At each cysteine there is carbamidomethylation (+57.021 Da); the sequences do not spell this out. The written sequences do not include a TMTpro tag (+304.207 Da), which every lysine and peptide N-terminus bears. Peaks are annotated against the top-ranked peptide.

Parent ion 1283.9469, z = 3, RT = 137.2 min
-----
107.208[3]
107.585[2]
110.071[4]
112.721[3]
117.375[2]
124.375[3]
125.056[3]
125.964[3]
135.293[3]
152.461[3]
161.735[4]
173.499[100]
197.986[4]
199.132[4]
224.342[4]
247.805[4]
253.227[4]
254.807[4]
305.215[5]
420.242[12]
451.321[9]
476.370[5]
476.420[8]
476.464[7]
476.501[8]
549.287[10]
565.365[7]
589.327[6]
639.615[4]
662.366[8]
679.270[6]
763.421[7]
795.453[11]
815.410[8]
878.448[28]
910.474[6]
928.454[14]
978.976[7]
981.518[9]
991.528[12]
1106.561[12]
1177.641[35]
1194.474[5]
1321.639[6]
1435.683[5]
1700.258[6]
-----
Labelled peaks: 451.321 -> y1 +K, 565.365 -> y2 +N, 795.453 -> y4 +TE, 910.474 -> y5 +D, 981.518 -> y6 +A, 1177.641 -> y8 +PV, 589.327 -> y8^2, 815.410 -> y12^2, 928.454 -> y14^2 +PE, 978.976 -> y15^2 +T, 420.242 -> b1 +D, 549.287 -> b2 +E, 662.366 -> b3 +L, 763.421 -> b4 +T, 878.448 -> b5 +D, 991.528 -> b6 +L, 1106.561 -> b7 +D, 1321.639 -> b9 +QS, 1435.683 -> b10 +N, 1700.258 -> b28^2, 679.270 -> internal-PEGEEH, 110.071 -> imm. H, 305.215 -> intact tag
Leading candidate: DELTDLDQSNVTEETPEGEEHPVADTENK, probability 0.99
Elemental formula: C148[13C]14H255N37[15N]4O66
Monoisotopic mass: 3848.8209 Da
Intensity explained: 55%
Cleavages seen: 18 of 28
Observed mass: 3848.819 Da

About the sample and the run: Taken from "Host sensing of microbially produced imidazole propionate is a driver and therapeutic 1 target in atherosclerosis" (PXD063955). organism=Mus musculus. Protease used: trypsin. Fragmentation: HCD; instrument: Orbitrap Fusion.